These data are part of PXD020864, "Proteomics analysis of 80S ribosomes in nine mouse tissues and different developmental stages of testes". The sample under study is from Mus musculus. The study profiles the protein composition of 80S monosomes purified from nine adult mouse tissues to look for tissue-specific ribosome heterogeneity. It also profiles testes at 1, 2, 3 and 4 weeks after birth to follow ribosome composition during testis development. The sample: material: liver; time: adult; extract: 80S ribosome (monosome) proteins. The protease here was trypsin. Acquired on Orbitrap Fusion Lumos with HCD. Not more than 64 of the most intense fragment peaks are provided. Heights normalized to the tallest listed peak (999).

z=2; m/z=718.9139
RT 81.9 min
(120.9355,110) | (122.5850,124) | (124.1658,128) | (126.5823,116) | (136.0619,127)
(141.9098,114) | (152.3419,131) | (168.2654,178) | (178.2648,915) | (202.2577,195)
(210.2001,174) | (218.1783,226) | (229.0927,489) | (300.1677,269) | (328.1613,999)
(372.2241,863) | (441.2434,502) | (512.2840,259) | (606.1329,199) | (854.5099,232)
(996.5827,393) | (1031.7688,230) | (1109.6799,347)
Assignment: (carb)-ANVIAAGLAQIPQK (40%)
Precursor neutral mass: 1435.813 Da
Identified fragments:
- b3, 328.16
- y3, 372.22
- b4, 441.24
- b2, 229.09
- y10, 996.58
- a3, 300.17
- b5, 512.28
- y8, 854.51